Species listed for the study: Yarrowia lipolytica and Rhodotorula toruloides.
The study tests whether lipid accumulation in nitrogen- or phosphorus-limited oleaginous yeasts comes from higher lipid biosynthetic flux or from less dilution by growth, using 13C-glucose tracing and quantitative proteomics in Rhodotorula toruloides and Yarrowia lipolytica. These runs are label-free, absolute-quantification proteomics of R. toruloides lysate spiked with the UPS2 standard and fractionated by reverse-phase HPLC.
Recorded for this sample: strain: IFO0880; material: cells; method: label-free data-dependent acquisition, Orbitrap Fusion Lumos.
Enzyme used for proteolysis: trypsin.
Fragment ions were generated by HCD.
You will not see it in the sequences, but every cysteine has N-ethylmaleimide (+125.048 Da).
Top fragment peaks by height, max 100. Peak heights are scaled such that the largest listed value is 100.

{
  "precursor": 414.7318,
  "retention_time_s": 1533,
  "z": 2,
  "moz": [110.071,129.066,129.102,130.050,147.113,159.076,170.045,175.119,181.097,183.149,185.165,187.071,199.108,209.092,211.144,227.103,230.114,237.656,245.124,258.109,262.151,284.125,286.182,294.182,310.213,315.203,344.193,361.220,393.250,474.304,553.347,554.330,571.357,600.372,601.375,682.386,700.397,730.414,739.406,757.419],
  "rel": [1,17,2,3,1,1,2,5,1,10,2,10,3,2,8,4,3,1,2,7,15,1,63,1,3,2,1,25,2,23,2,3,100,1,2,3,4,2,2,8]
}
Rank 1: AGEPLVSR
Probability correct: 99%
Modified residues: none | Monoisotopic mass: 827.4501 Da | Precursor error: -1.3 ppm | Matched intensity: 94% | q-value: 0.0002 | Measured neutral mass: 827.449 Da
Peak annotations:
571.357  y5
286.182  y5^2
361.220  y3
474.304  y4
129.066  b2
262.151  y2
187.071  internal GE
183.149  internal PL-28
211.144  internal PL
757.419  y7
258.109  b3
175.119  y1
227.103  internal EP
700.397  y6
230.114  a3
554.330  y5-17
310.213  internal PLV
682.386  y6-18
199.108  internal EP-28
209.092  internal EP-18
553.347  y5-18
245.124  y2-17
739.406  y7-18
344.193  y3-17
159.076  internal GE-28
237.656  y4^2
284.125  internal GEP